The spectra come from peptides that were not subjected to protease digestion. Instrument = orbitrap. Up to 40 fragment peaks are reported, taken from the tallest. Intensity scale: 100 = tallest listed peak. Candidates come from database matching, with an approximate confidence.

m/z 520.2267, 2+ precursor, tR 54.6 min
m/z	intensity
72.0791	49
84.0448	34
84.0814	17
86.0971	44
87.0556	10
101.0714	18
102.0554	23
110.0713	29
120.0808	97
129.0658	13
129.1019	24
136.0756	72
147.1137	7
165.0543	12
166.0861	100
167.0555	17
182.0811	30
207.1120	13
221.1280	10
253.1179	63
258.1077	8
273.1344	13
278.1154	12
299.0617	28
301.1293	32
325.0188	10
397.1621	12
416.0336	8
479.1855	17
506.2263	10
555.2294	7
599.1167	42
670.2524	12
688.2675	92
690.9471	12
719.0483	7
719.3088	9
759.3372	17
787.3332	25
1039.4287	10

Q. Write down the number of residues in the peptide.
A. Length: 9 residues.

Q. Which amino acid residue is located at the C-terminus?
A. The residue is phenylalanine (F).

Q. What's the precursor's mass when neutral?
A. With 1.00728 as the proton mass, (m/z − 1.00728) × 2 = 1038.439 Da.

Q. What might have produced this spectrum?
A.
#1 HYNGTDVSF [0.99]

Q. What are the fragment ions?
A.
ion	m/z
imm V	72.0791
imm N	87.0556
imm H	110.0713
imm F	120.0808
imm Y	136.0756
y1	166.0861
y2	253.1179
a2	273.1344
b5-H2O^2+	278.1154
b2	301.1293
b3-H2O	397.1621
b5-H2O	555.2294
b6-H2O	670.2524
b6	688.2675
a7	759.3372
b7	787.3332

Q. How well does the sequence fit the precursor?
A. -1.8 ppm, based on a calculated m/z of 520.2276.

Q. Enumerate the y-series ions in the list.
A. y1 and y2.

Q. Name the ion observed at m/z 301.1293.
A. The signal at m/z 301.1293 corresponds to b2, namely the first 2 residues (HY), charge 1+.